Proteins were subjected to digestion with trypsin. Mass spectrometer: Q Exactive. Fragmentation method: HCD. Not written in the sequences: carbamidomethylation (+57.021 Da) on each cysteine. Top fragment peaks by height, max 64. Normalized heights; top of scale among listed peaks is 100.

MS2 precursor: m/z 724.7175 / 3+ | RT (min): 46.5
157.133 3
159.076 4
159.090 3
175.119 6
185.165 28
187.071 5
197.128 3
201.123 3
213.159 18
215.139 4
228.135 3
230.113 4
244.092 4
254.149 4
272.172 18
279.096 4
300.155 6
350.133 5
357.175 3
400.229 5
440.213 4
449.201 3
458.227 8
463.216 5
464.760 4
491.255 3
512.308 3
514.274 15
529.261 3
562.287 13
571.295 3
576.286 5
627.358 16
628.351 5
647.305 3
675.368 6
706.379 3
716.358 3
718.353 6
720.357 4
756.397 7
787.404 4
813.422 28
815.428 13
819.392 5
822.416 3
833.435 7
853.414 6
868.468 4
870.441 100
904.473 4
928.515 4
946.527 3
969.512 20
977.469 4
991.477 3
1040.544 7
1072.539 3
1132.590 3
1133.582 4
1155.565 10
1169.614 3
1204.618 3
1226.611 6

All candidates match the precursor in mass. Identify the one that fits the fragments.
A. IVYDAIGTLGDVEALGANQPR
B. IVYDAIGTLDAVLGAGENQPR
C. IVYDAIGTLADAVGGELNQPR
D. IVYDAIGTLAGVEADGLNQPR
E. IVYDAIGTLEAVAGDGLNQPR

(C)
A count of matched b and y ions gives 12 for A, 13 for B, 19 for C, 14 for D and 12 for E.

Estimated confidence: 99%
Annotated peaks: int. GT at 159.08; y1 at 175.12; a2 at 185.17; int. DA at 187.07; int. TL-H2O at 197.13; b2 at 213.16; int. TL at 215.14; int. LN at 228.14; int. GGE at 244.09; y2 at 272.17; int. YD at 279.10; int. DAI at 300.16; int. YDA at 350.13; int. ELN at 357.18; y3 at 400.23; int. VYDA at 449.20; int. YDAI at 463.22; b4 at 491.26; y4 at 514.27; b5 at 562.29; y5 at 627.36; b6 at 675.37; y6 at 756.40; y7 at 813.42; b8-H2O at 815.43; b8 at 833.44; y8-NH3 at 853.41; y8 at 870.44; b9-H2O at 928.52; b9 at 946.53; y9 at 969.51; y10 at 1040.54; b11 at 1132.59; y11 at 1155.57; y12 at 1226.61